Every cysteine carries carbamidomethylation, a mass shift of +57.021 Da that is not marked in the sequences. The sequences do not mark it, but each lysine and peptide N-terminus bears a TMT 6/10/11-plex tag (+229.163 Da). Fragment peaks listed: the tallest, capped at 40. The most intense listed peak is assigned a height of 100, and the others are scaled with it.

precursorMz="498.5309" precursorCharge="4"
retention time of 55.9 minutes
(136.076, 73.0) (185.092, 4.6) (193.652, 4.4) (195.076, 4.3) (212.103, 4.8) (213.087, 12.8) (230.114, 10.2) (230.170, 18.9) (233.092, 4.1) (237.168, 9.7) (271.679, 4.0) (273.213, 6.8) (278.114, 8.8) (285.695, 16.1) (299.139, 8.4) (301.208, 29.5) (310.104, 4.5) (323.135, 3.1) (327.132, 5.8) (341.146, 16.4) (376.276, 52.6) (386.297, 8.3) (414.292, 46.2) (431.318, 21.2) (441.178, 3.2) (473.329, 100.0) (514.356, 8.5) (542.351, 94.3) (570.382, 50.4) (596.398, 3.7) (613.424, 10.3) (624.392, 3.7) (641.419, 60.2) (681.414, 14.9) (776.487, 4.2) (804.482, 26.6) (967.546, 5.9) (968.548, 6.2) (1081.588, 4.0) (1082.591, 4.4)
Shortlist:
- AIQVYYNPDQPPK 99%
Mods: only the fixed ones | Molecular formula: C87[13C]8H145N19[15N]2O25 | Precursor mass error: +0.8 ppm | Backbone bonds with an ion: 10 of 12 | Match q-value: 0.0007 | Protein: Fibrinogen gamma chain (Fgg, Q8VCM7) | Position in protein: 88-100 | Precursor neutral mass: 1990.094 Da
Interpreted peaks: y1 376.276; y2 473.329; y2^2+ 237.168; y3 570.382; y3^2+ 285.695; b1 301.208; b2 414.292; b3 542.351; b4 641.419; b5 804.482; b6 967.546; b7 1081.588; y4-NH3 681.414; b4-NH3 624.392; a1 273.213; a2 386.297; a3 514.356; a4 613.424; a5 776.487; internal-PD-CO 185.092; internal-NP 212.103; internal-PD 213.087; internal-YN 278.114; internal-YY-CO 299.139; internal-YY 327.132; internal-PDQ 341.146; internal-YYN 441.178; imm(Y) 136.076; cleaved tag 230.170; b6 iso1 968.548; b7 iso1 1082.591

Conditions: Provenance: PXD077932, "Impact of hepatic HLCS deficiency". The sample was taken from Mus musculus. Conditions of this sample: run type: fraction series; material: liver; genotype: Hlcs floxed; time: 24 h fasted; tmt mix: eGFP-injected control and iCre-injected Hlcs liver knockout; fraction: 7. The digest was prepared with trypsin. MS2 spectra: HCD, acquired on Orbitrap Fusion Lumos.